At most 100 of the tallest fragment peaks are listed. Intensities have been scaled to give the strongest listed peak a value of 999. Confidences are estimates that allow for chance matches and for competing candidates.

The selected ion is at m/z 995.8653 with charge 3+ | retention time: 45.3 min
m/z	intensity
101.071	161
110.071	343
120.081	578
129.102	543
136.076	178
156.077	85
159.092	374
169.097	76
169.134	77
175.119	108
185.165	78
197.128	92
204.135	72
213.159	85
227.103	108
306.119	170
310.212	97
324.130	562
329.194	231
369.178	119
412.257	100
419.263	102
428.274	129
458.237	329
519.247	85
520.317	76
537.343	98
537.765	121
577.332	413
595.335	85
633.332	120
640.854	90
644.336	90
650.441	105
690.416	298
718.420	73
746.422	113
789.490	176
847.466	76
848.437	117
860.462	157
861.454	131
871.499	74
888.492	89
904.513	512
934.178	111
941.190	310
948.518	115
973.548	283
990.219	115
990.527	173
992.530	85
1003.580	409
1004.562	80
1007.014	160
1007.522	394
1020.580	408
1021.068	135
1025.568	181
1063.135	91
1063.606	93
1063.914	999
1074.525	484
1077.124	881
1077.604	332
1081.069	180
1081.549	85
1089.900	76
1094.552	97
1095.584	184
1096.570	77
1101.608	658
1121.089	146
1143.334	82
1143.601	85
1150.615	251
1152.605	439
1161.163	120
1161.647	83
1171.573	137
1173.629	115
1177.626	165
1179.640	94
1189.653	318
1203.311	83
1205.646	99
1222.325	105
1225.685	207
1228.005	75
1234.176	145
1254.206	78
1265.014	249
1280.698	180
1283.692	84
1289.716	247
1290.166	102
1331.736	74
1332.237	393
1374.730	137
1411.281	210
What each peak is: 175.119 y1 | 329.194 y3 | 847.466 y7 | 948.518 y8 | 1095.584 y9 | 1152.605 y10 | 1280.698 y11 | 640.854 y11++ | 1007.014 y17++ | 1331.736 y23++ | 324.130 b3 | 633.332 b6 | 746.422 b7 | 860.462 b8 | 973.548 b9 | 306.119 b3-H2O | 718.420 a7 | 310.212 internal PVL | 537.343 internal PVLLN | 110.071 Imm-H | 120.081 Imm-F | 136.076 Imm-Y
Suggested sequence: ADHPVLLNIPETEYLKGFTYELLPGR, 90%
Monoisotopic mass: 2984.5648 Da | Explained intensity: 23% | Cleavages seen: 12 of 25 | Source protein: Putative SAM-dependent methyltransferase (Amuc_1821, B2UN28) | Protein positions: 369-394 | Neutral mass: 2984.574 Da | Order taken from the database: A1-H3, P4-L6, P10-L15, Y20-L23, P24-G25
Apparently also in the isolation window: FAGKIEVDYAFQSLDDLPEGFSVPEGR [z=3] - 458.237 y4 | 644.336 y6 | 1074.525 y10 | 1094.552 b10

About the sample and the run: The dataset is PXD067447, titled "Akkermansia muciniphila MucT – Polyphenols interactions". The sample comes from Akkermansia muciniphila ATCC BAA-835. Sample details: strain: MucT (ATCC BAA-835); material: cells; medium: basal medium; treatment: vehicle control; time: 21 h. The peptides come from proteins digested with trypsin. Instrument: Orbitrap Exploris 480; fragmentation: HCD.